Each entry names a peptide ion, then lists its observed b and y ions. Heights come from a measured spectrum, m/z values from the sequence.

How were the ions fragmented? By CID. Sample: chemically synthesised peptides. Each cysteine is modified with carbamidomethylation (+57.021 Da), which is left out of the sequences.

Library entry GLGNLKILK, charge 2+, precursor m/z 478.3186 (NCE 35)
147.11 12 y(1)
171.11 16 b(2)
228.13 18 b(3)
251.19 2 y(4)^2
260.20 16 y(2)
342.18 3 b(4)
348.72 1 b(7)^2
364.76 7 y(6)^2
373.28 28 y(3)
393.27 100 y(7)^2
405.27 4 b(8)^2
449.81 46 y(8)^2
501.38 3 y(4)
583.36 19 b(6)
614.46 5 y(5)
696.44 20 b(7)
728.50 11 y(6)
785.52 96 y(7)
809.52 65 b(8)

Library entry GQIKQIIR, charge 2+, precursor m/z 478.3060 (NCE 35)
175.12 18 y(1)
186.09 58 b(2)
288.20 15 y(2)
299.17 17 b(3)
329.22 12 y(5)^2
385.77 54 y(6)^2
401.29 29 y(3)
427.27 4 b(4)
449.80 4 y(7)^2
529.35 100 y(4)
555.32 8 b(5)
657.44 99 y(5)
668.41 9 b(6)
770.52 53 y(6)
781.49 14 b(7)

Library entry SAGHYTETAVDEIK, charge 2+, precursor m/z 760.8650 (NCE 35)
260.20 11 y(2)
353.16 22 b(4)
389.24 9 y(3)
424.18 2 b(8)^2
452.73 1 y(8)^2
459.70 4 b(9)^2
504.27 19 y(4)
509.24 3 b(10)^2
516.22 41 b(5)
566.75 8 b(11)^2
584.79 2 y(10)^2
603.33 10 y(5)
617.27 18 b(6)
631.27 8 b(12)^2
653.32 45 y(11)^2
674.37 12 y(6)
681.83 45 y(12)^2
687.81 6 b(13)^2
717.35 12 y(13)^2
746.31 16 b(7)
775.42 23 y(7)
847.36 8 b(8)
904.46 28 y(8)
918.40 17 b(9)
1005.51 100 y(9)
1017.46 27 b(10)
1132.49 20 b(11)
1168.57 98 y(10)
1261.53 37 b(12)
1305.63 2 y(11)
1362.65 2 y(12)
1374.62 16 b(13)

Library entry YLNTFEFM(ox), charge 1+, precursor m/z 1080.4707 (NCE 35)
313.12 13 y(2)
391.20 8 b(3)
442.16 13 y(3)
492.25 21 b(4)
589.23 38 y(4)
639.31 56 b(5)
690.28 36 y(5)
768.36 100 b(6)
804.32 46 y(6)
915.42 82 b(7)
917.41 3 y(7)